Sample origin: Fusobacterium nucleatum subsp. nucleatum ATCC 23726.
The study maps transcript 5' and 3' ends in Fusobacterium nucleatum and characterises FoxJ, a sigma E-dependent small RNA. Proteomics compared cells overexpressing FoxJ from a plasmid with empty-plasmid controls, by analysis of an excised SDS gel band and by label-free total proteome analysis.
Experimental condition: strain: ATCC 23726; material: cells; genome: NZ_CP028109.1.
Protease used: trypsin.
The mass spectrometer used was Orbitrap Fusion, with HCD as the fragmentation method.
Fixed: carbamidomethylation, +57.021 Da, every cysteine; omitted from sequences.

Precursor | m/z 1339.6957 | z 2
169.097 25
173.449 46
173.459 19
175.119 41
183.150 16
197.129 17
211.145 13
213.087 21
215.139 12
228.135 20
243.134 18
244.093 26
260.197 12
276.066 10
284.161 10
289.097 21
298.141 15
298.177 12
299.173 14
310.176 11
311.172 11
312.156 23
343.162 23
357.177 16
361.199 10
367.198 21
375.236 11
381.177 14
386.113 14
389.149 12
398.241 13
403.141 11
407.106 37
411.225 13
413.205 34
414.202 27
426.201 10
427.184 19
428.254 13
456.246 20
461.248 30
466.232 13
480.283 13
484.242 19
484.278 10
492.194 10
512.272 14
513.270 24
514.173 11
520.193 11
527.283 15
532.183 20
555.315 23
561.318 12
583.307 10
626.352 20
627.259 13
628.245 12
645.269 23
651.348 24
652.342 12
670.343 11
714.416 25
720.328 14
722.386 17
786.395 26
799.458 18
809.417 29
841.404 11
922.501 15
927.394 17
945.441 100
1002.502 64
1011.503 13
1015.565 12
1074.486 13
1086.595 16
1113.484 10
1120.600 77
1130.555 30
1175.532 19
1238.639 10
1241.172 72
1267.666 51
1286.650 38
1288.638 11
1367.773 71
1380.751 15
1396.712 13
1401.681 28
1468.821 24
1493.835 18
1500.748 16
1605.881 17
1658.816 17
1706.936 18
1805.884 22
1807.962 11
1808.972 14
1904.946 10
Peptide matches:
1. ENCQIILTTHTPALAGMLPLESLR	high
Modified residues: only the fixed ones
Monoisotopic mass: 2677.3931 Da
Matched intensity: 18%
Bond coverage: 13 of 23
Species: Fusobacterium nucleatum
Order taken from the database: E1-N2, C3-Q4, P12-L14, G16-L18, P19-E21, S22-L23
Explained peaks: 175.119 is y1 | 244.093 is b2 | 375.236 is y3 | 386.113 is b3-H2O | 514.173 is b4-H2O | 532.183 is b4 | 627.259 is b5-H2O | 628.245 is b5-NH3 | 645.269 is b5 | 714.416 is y6 | 1015.565 is y9 | 1086.595 is y10 | 1367.773 is y13 | 1468.821 is y14 | 1605.881 is y15 | 1706.936 is y16 | 1807.962 is y17 | 1808.972 is y17+i